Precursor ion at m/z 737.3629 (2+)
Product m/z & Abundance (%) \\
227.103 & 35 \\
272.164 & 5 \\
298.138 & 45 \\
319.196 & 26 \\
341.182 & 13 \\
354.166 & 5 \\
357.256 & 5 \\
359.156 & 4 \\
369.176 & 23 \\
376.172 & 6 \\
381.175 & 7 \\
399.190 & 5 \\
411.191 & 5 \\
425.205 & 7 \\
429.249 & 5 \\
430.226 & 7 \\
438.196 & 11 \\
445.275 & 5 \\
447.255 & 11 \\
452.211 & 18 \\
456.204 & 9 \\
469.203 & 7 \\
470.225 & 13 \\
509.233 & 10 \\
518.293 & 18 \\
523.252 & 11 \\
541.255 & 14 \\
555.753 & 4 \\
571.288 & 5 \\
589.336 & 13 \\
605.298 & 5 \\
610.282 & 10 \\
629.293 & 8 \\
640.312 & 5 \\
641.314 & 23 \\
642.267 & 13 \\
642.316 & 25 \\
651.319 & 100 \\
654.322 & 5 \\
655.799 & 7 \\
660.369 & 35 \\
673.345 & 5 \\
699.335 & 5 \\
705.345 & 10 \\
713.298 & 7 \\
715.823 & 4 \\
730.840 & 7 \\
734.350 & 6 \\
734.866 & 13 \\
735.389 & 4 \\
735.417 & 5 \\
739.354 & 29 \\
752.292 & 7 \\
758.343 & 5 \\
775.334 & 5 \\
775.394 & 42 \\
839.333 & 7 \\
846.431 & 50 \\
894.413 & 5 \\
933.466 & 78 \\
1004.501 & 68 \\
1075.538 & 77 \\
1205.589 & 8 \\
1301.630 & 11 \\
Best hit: ATPEAASADAAAQTAK - near certain, 99%
Modifications: none
Elemental formula: C60H100N18O25
Explained intensity: 72%
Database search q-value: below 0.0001
Measured neutral mass: 1472.711 Da
Stretches of unproven order: A1-T2, P3-E4, T14-K16
Fragment annotation: int PE 227.103, int PEA 298.138, y(3) 319.196, int EAAS 359.156, int PEAA 369.176, b(4)-H2O 381.175, b(4) 399.190, y(4)-H2O 429.249, y(4)-NH3 430.226, y(4) 447.255, b(5)-H2O 452.211, b(5) 470.225, y(5) 518.293, b(6)-H2O 523.252, b(6) 541.255, y(6) 589.336, b(7)-H2O 610.282, y(14)-H2O(2+) 642.316, y(14)(2+) 651.319, y(7) 660.369, b(8) 699.335, y(8) 775.394, y(9) 846.431, y(10) 933.466, y(11) 1004.501, y(12) 1075.538, y(14) 1301.630

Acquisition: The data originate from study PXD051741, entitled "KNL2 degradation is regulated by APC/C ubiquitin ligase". The sample was obtained from Arabidopsis thaliana. The study asks how the kinetochore protein KNL2 is degraded in Arabidopsis and tests the role of the APC/C ubiquitin ligase. Tagged KNL2 was affinity-purified from Arabidopsis suspension cells, and the co-purified proteins were identified by gel-based LC-MS/MS to find interaction partners, including ubiquitin-pathway proteins. Sample conditions: extract: IgG bead affinity purification, in-gel tryptic digest. Proteins were subjected to digestion with trypsin. Instrument of acquisition: maXis.